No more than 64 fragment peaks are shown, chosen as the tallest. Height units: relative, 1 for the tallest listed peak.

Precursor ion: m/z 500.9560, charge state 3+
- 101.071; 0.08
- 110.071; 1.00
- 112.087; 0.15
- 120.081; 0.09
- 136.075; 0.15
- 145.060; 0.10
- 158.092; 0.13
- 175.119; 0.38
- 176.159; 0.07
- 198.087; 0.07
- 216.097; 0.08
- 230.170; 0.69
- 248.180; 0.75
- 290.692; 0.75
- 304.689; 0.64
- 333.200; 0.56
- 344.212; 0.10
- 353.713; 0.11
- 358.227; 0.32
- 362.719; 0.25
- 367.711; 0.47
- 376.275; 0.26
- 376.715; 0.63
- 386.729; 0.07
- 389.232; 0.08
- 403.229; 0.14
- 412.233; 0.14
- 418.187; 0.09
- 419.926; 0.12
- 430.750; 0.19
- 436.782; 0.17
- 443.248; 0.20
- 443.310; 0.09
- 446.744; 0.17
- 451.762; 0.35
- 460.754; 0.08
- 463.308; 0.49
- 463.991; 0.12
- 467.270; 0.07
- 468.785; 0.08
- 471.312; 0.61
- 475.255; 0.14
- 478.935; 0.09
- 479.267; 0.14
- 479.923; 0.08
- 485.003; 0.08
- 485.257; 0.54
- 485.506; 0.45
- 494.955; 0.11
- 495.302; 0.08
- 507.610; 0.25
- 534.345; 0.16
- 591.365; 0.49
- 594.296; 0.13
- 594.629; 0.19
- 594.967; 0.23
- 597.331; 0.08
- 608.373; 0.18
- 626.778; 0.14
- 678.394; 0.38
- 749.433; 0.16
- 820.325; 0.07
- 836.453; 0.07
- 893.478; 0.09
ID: [TMT6plex]-QLHGSASGASK[TMT6plex]
ID confidence: 0.99
Calculated mass: 1499.8462 Da
Mass error: -0.0 ppm
Bonds covered: 10 of 10
Species: Gallus gallus
Precursor neutral mass: 1499.846 Da
Peak assignments:
ion	m/z
y1	376.28
y2	463.31
y3	534.35
y4	591.37
y5	678.39
y6	749.43
y7	836.45
y8	893.48
b1	358.23
b2	471.31
b3	608.37
b3^2	304.69
b4^2	333.20
b5^2	376.72
b6^2	412.23
b5-H2O^2	367.71
b6-H2O^2	403.23
b7-H2O^2	446.74
b8-H2O^2	475.26
a2	443.31
prec-H2O^3	494.96
int(GS)	145.06
int(GSA-H2O)	198.09
int(GSA)	216.10
immonium Q	101.07
immonium H	110.07
cleaved tag	230.17

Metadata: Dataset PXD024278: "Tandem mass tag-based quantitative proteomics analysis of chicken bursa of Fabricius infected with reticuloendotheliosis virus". The material is from Gallus gallus. Proteolytic enzyme: trypsin. Fragmentation by HCD; spectra measured on Q Exactive Plus.